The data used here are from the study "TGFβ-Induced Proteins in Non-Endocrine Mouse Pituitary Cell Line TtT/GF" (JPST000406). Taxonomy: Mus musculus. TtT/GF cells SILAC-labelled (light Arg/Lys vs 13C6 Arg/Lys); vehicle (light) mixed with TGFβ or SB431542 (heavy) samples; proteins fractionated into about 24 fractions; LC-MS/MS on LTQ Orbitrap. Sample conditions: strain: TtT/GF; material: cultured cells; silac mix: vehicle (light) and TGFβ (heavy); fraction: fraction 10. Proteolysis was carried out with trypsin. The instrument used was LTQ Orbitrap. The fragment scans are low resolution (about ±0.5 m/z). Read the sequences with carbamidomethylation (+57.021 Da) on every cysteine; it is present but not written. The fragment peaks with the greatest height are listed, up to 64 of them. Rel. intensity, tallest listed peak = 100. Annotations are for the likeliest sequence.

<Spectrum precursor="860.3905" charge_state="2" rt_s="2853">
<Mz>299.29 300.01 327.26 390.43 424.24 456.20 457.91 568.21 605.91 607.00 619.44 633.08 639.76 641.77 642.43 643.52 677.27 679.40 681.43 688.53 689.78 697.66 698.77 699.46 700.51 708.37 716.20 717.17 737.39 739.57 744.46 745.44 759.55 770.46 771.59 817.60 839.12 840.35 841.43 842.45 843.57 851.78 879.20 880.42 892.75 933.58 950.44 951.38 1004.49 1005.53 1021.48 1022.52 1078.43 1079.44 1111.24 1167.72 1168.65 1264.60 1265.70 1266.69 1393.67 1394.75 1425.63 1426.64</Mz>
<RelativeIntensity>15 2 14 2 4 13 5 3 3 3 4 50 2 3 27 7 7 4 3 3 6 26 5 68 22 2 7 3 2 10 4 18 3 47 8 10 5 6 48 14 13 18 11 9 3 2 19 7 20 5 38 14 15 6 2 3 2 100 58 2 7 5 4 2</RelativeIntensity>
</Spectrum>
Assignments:
| m/z | ion |
|---|---|
| 642.43 | y6 |
| 699.46 | y7 +G |
| 770.46 | y8 +A |
| 841.43 | y9 +A |
| 1004.49 | y10 +Y |
| 1167.72 | y11 +Y |
| 1264.60 | y12 +P |
| 633.08 | y12^2 |
| 1393.67 | y13 +E |
| 697.66 | y13^2 |
| 327.26 | b2 +YY |
| 456.20 | b3 +E |
| 716.20 | b5 +PY |
| 879.20 | b6 +Y |
| 950.44 | b7 +A |
| 1021.48 | b8 +A |
| 1078.43 | b9 +G |
| 1425.63 | b12 +PSY |
| 681.43 | y7-H2O |
| 299.29 | a2 |
| 643.52 | y6 isotope |
| 700.51 | y7 isotope |
| 717.17 | b5 isotope |
| 771.59 | y8 isotope |
| 842.45 | y9 isotope |
| 951.38 | b7 isotope |
| 1005.53 | y10 isotope |
| 1022.52 | b8 isotope |
| 1079.44 | b9 isotope |
| 1168.65 | y11 isotope |
| 1265.70 | y12 isotope |
| 1394.75 | y13 isotope |
| 1426.64 | b12 isotope |
Top candidate: YYEPYYAAGPSYGGR[Label:13C(6)] (prob. 99%)
Modifications: a heavy SILAC label on R15 | Molecular formula: C75[13C]6H104N18O24 | Monoisotopic mass: 1718.7672 Da | Mass error: -0.4 ppm | Explained intensity: 81% | Bond coverage: 9 of 14 | Order not fixed by the main ion series: P10-Y12, G13-R15